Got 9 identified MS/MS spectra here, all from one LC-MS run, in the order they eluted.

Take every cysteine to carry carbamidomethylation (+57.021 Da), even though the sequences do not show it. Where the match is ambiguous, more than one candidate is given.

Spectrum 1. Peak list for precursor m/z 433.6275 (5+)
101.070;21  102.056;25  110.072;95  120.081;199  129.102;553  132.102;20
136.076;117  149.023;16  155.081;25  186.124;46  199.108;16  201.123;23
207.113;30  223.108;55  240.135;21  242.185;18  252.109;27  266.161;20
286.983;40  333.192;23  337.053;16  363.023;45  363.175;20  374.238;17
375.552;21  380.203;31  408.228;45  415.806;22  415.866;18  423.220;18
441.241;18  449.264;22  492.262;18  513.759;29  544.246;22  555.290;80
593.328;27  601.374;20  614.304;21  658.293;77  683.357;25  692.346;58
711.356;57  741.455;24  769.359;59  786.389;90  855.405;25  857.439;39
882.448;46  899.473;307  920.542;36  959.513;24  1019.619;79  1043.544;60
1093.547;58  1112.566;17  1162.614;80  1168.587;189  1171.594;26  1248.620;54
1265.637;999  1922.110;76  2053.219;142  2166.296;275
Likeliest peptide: LKNHKYDPGQKYHFGKFG
Conf.: 98%
Other possibilities: none
Labelled peaks:
- 223.108: y(2)
- 408.228: y(4)
- 555.290: y(5)
- 692.346: y(6)
- 855.405: y(7)
- 492.262: y(8) 2+
- 1168.587: y(10)
- 1265.637: y(11)
- 242.185: b(2)
- 899.473: b(7)
- 333.192: y(3)-H2O
- 1248.620: y(11)-NH3
- 882.448: b(7)-NH3
- 441.241: b(7)-H2O 2+
- 155.081: internal-PG
- 186.124: internal-GK
- 252.109: internal-NH
- 266.161: internal-HK
- 380.203: internal-KNH
- 544.246: internal-HKYD
- 711.356: internal-PGQKYH
- 101.070: Imm-Q
- 110.072: Imm-H
- 120.081: Imm-F
- 136.076: Imm-Y

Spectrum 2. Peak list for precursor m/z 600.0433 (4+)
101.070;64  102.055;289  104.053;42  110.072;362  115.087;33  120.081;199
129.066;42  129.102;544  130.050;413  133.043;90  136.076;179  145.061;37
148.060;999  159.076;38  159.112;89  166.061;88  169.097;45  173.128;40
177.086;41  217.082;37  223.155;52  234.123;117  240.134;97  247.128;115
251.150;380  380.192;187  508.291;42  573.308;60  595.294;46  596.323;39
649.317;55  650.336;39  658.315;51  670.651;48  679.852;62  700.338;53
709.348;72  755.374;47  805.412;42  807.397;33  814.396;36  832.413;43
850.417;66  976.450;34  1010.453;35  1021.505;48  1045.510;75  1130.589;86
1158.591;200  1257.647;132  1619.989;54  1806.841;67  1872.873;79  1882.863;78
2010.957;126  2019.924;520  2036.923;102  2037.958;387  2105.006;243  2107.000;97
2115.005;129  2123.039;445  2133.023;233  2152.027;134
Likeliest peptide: LHEKTPVSEHVTKCCSGSLVE
Conf.: 98%
Other possibilities: none
Labelled peaks:
- 148.060: y(1)
- 247.128: y(2)
- 251.150: b(2)
- 380.192: b(3)
- 508.291: b(4)
- 1158.591: b(10)
- 1257.647: b(11)
- 679.852: b(12) 2+
- 1806.841: b(15)
- 2037.958: b(18)
- 130.050: y(1)-H2O
- 1872.873: y(17)-NH3
- 2019.924: b(18)-H2O
- 1010.453: b(18)-H2O 2+
- 2133.023: b(19)-H2O
- 223.155: a(2)
- 1130.589: a(10)
- 145.061: internal-SG
- 217.082: internal-SE
- 102.055: Imm-E
- 110.072: Imm-H
- 133.043: Imm-C(cam)

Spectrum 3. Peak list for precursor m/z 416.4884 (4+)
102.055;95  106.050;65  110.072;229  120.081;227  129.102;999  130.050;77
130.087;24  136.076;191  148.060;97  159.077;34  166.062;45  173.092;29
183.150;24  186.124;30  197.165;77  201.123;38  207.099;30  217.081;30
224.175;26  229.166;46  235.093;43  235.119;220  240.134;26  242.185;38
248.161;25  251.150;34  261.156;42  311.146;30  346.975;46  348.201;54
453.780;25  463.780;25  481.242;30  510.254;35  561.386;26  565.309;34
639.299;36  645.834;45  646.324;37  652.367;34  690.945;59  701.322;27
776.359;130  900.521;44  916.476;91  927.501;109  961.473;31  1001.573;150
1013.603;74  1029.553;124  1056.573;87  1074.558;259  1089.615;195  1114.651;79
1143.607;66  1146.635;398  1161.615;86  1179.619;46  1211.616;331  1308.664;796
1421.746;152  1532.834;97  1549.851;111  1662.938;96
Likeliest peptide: IKLPHLGKHEKFSE
Conf.: 99%
Other possibilities: none
Labelled peaks:
- 148.060: y(1)
- 235.093: y(2)
- 510.254: y(4)
- 639.299: y(5)
- 776.359: y(6)
- 961.473: y(8)
- 481.242: y(8) 2+
- 1074.558: y(9)
- 1211.616: y(10)
- 1308.664: y(11)
- 1421.746: y(12)
- 1549.851: y(13)
- 242.185: b(2)
- 130.050: y(1)-H2O
- 217.081: y(2)-H2O
- 311.146: y(5)-H2O 2+
- 645.834: y(11)-H2O 2+
- 646.324: y(11)-NH3 2+
- 1532.834: y(13)-NH3
- 224.175: b(2)-H2O
- 1662.938: prec
- 186.124: internal-GK
- 235.119: internal-PH
- 251.150: internal-HL
- 348.201: internal-LPH
- 102.055: Imm-E
- 110.072: Imm-H
- 120.081: Imm-F

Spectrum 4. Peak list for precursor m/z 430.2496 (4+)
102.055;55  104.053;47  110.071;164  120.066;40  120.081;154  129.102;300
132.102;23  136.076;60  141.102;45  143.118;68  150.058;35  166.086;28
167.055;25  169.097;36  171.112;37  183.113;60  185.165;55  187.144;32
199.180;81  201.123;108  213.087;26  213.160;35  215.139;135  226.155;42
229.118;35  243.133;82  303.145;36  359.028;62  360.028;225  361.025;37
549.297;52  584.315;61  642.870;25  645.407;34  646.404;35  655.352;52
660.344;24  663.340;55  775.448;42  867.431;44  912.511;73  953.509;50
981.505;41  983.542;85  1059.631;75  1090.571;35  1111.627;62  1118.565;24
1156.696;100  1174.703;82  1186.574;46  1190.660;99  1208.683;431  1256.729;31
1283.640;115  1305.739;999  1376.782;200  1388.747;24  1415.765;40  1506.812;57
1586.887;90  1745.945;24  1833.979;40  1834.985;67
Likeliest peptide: IEVAPPKAHEVRIKM
Conf.: 99%
Other possibilities: none
Labelled peaks:
- 150.058: y(1)
- 646.404: y(5)
- 775.448: y(6)
- 912.511: y(7)
- 983.542: y(8)
- 1111.627: y(9)
- 1208.683: y(10)
- 1305.739: y(11)
- 1376.782: y(12)
- 243.133: b(2)
- 1586.887: y(14)-H2O
- 215.139: a(2)
- 141.102: internal-AP-CO
- 143.118: internal-VA-CO
- 169.097: internal-AP
- 171.112: internal-VA
- 201.123: internal-EV-CO
- 226.155: internal-PK
- 229.118: internal-EV
- 660.344: internal-PPKAHE
- 102.055: Imm-E
- 104.053: Imm-M
- 110.071: Imm-H

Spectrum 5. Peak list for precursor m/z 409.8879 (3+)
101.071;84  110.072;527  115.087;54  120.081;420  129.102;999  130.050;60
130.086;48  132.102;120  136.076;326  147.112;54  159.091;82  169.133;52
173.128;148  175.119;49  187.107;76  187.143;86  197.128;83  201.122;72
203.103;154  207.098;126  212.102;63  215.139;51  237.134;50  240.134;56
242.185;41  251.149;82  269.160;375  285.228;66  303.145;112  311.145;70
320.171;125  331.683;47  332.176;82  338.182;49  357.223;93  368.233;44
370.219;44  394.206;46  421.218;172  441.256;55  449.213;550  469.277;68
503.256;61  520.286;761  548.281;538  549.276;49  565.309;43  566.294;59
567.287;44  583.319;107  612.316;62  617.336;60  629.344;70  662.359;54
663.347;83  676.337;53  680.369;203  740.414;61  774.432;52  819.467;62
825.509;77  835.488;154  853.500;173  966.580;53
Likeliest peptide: YREVPNTVHL
Conf.: 99%
Other possibilities: none
Labelled peaks:
- 132.102: y(1)
- 269.160: y(2)
- 368.233: y(3)
- 469.277: y(4)
- 583.319: y(5)
- 680.369: y(6)
- 320.171: b(2)
- 449.213: b(3)
- 548.281: b(4)
- 251.149: y(2)-H2O
- 565.309: y(5)-H2O
- 566.294: y(5)-NH3
- 662.359: y(6)-H2O
- 663.347: y(6)-NH3
- 331.683: y(6)-H2O 2+
- 332.176: y(6)-NH3 2+
- 303.145: b(2)-NH3
- 421.218: a(3)
- 520.286: a(4)
- 169.133: internal-VP-CO
- 173.128: internal-TV-CO
- 197.128: internal-VP
- 201.122: internal-TV
- 212.102: internal-PN
- 237.134: internal-VH
- 338.182: internal-TVH
- 549.276: internal-PNTVH
- 110.072: Imm-H
- 136.076: Imm-Y

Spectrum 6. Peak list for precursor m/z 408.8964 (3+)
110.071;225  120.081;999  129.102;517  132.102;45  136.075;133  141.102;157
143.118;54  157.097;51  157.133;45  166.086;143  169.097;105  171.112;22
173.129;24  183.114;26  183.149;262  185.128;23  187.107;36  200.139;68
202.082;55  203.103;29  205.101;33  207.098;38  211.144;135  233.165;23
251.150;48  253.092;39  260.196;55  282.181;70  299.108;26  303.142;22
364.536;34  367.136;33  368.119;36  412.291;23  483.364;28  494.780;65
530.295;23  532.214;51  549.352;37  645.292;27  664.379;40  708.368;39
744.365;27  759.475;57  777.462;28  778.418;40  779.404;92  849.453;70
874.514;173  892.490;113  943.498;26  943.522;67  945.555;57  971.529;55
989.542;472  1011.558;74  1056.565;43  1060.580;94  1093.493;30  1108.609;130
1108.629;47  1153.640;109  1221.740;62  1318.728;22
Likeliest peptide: APLAKVIHDNF
Conf.: 98%
Other possibilities: none
Labelled peaks:
- 166.086: y(1)
- 532.214: y(4)
- 645.292: y(5)
- 744.365: y(6)
- 943.498: y(8)
- 1153.640: y(10)
- 169.097: b(2)
- 282.181: b(3)
- 945.555: b(9)
- 530.295: b(10) 2+
- 141.102: a(2)
- 367.136: internal-HDN
- 412.291: internal-LAKV
- 110.071: Imm-H
- 120.081: Imm-F

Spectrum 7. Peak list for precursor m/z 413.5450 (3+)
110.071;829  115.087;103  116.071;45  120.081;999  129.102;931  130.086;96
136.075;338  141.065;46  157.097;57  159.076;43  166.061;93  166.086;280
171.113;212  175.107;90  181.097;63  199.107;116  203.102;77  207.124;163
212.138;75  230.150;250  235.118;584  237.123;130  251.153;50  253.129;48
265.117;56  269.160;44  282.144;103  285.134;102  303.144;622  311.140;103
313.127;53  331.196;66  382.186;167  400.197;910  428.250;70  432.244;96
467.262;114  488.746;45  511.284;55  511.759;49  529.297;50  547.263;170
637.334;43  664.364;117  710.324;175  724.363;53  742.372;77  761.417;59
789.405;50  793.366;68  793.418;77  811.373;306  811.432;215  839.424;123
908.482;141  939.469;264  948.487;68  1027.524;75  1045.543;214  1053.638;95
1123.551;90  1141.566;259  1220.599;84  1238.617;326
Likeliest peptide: PTTKTYFPHF
Conf.: 99%
Other possibilities: none
Labelled peaks:
- 166.086: y(1)
- 303.144: y(2)
- 400.197: y(3)
- 547.263: y(4)
- 710.324: y(5)
- 811.373: y(6)
- 939.469: y(7)
- 1141.566: y(9)
- 199.107: b(2)
- 428.250: b(4)
- 529.297: b(5)
- 839.424: b(7)
- 285.134: y(2)-H2O
- 382.186: y(3)-H2O
- 793.366: y(6)-H2O
- 511.759: y(8)-H2O 2+
- 1123.551: y(9)-H2O
- 181.097: b(2)-H2O
- 282.144: b(3)-H2O
- 511.284: b(5)-H2O
- 171.113: a(2)
- 811.432: a(7)
- 1238.617: prec
- 175.107: internal-TT-CO
- 203.102: internal-TT
- 207.124: internal-PH-CO
- 212.138: internal-TK-H2O
- 230.150: internal-TK
- 235.118: internal-PH
- 237.123: internal-TY-CO
- 265.117: internal-TY
- 311.140: internal-YF
- 331.196: internal-TTK
- 432.244: internal-TTKT
- 110.071: Imm-H
- 120.081: Imm-F
- 136.075: Imm-Y

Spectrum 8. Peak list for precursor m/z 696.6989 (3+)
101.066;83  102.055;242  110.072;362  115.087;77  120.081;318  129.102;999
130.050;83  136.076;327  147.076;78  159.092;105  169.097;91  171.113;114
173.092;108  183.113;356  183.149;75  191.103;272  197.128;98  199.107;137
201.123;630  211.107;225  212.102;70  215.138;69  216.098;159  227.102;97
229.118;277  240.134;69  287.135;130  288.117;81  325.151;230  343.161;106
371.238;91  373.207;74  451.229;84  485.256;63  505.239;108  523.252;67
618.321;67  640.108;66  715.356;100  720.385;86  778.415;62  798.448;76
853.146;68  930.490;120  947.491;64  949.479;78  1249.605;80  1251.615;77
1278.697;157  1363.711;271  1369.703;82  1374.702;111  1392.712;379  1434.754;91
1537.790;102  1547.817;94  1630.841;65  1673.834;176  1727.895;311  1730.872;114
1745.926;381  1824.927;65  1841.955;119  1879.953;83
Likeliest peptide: EVNPTLGKTAEEVKSTVNTA
Conf.: 90%
Other possibilities: none
Labelled peaks:
- 191.103: y(2)
- 720.385: y(7)
- 1249.605: y(12)
- 1434.754: y(14)
- 1547.817: y(15)
- 1745.926: y(17)
- 930.490: y(18) 2+
- 229.118: b(2)
- 343.161: b(3)
- 949.479: b(18) 2+
- 173.092: y(2)-H2O
- 287.135: y(3)-H2O
- 288.117: y(3)-NH3
- 1630.841: y(16)-H2O
- 1727.895: y(17)-H2O
- 1841.955: y(18)-H2O
- 211.107: b(2)-H2O
- 325.151: b(3)-H2O
- 523.252: b(5)-H2O
- 1251.615: b(12)-H2O
- 1879.953: b(18)-H2O
- 102.055: a(1)
- 201.123: a(2)

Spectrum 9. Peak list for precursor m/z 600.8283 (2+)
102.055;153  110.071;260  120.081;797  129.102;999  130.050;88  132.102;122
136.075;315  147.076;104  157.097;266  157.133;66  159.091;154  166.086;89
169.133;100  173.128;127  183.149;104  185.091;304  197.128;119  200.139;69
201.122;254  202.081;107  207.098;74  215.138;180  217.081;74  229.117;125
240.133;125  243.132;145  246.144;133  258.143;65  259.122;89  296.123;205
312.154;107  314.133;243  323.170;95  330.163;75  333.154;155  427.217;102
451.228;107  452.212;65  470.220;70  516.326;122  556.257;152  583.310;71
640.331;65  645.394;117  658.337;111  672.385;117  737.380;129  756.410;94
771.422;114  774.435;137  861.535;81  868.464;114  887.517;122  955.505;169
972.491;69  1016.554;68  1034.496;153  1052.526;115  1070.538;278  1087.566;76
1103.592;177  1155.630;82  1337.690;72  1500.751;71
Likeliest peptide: PSELEKALSNL
Conf.: 99%
Other possibilities: none
Labelled peaks:
- 132.102: y(1)
- 246.144: y(2)
- 645.394: y(6)
- 774.435: y(7)
- 887.517: y(8)
- 1016.554: y(9)
- 1103.592: y(10)
- 185.091: b(2)
- 314.133: b(3)
- 427.217: b(4)
- 556.257: b(5)
- 955.505: b(9)
- 229.117: y(2)-NH3
- 296.123: b(3)-H2O
- 737.380: b(7)-H2O
- 1052.526: b(10)-NH3
- 157.097: a(2)
- 312.154: internal-SEL-H2O
- 330.163: internal-SEL
- 102.055: Imm-E

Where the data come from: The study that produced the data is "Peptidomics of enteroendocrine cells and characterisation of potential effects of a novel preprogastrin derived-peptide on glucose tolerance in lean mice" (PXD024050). Species: Mus musculus. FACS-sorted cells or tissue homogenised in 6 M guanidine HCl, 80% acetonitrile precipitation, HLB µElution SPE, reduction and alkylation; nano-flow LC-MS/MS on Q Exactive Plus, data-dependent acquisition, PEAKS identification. These peptides were analyzed without prior protease digestion.